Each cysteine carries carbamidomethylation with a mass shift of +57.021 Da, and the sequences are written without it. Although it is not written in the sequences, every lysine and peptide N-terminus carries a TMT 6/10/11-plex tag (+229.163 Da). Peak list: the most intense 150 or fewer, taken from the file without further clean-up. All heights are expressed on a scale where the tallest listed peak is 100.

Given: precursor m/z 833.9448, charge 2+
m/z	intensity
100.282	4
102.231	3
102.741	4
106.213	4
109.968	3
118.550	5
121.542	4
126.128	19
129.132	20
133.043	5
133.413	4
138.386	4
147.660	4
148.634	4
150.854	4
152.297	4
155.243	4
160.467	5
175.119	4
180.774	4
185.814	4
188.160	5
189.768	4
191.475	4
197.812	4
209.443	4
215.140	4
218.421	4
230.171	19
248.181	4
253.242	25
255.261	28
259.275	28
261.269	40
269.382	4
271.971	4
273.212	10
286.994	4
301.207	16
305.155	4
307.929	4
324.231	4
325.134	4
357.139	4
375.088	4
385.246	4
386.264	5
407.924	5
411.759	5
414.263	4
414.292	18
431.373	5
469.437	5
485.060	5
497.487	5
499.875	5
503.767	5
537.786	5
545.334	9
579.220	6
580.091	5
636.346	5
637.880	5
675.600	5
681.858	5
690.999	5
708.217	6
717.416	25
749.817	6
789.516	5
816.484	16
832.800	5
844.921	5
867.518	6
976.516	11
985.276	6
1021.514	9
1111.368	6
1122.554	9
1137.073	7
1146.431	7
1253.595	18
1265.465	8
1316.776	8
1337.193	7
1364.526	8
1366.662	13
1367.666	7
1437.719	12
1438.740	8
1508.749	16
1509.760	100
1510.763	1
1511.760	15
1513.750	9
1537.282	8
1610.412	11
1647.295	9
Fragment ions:
175.119  y1 +R
1021.514  y10
1122.554  y11 +T
1253.595  y12 +M
301.207  b1 +A
414.292  b2 +L
545.334  b3 +M
717.416  b5 +TA
816.484  b6 +V
976.516  b7 +C
273.212  a1
133.043  Imm-C(cam)
230.171  intact tag
126.128  reporter ion
129.132  reporter ion
Rank 1: ALMTAVCSSAITGR
Confidence: 99%
Other possibilities: n/a
Modified residues: only the fixed ones
Monoisotopic mass: 1665.8745 Da
Neutral mass: 1665.875 Da
Order not fixed by the main ion series: S8-G13

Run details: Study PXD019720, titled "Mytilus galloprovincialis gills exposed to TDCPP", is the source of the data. The material is from Mytilus galloprovincialis. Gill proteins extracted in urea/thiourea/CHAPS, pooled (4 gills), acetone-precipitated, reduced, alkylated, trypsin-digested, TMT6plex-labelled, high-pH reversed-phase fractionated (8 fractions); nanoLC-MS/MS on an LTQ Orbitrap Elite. Conditions of this sample: run type: fraction series; material: gills; mixed conditions: control, solvent control (acetone) and TDCPP 10 µg/L at 7 and 28 days; extract: high pH reversed-phase peptide fraction; fraction: fraction 8. Protease: trypsin. MS instrument: LTQ Orbitrap Elite.